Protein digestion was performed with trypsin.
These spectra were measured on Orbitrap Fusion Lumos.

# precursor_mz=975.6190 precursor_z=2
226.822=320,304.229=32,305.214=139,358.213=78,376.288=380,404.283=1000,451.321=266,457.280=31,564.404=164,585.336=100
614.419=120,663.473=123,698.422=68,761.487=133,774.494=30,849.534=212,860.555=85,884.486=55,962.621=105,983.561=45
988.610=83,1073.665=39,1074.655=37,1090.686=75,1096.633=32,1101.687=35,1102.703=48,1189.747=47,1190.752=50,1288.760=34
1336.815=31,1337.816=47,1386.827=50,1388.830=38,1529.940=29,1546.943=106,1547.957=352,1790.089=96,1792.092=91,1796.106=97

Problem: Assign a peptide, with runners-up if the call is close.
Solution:
- (tmtpro)-VPLFVQIGEVIK(tmtpro)	very strong, 99%

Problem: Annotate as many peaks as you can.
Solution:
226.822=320 ?,304.229=32 ?,305.214=139 cleaved tag,358.213=78 int PLF,376.288=380 a1,404.283=1000 b1,451.321=266 y1,457.280=31 int PLFV,564.404=164 y2,585.336=100 int PLFVQ
614.419=120 b3,663.473=123 y3,698.422=68 int PLFVQI,761.487=133 b4,774.494=30 ?,849.534=212 y5,860.555=85 b5,884.486=55 ?,962.621=105 y6,983.561=45 ?
988.610=83 b6,1073.665=39 ?,1074.655=37 ?,1090.686=75 y7,1096.633=32 ?,1101.687=35 b7,1102.703=48 ?,1189.747=47 y8,1190.752=50 y8 M+1,1288.760=34 ?
1336.815=31 y9,1337.816=47 y9 M+1,1386.827=50 b10,1388.830=38 ?,1529.940=29 y11-NH3,1546.943=106 y11,1547.957=352 ?,1790.089=96 ?,1792.092=91 ?,1796.106=97 ?

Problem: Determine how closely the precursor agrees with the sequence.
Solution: The m/z calculates to 975.6178, so the error is +1.2 ppm.

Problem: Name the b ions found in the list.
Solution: b1, b3, b4, b5, b6, b7 and b10.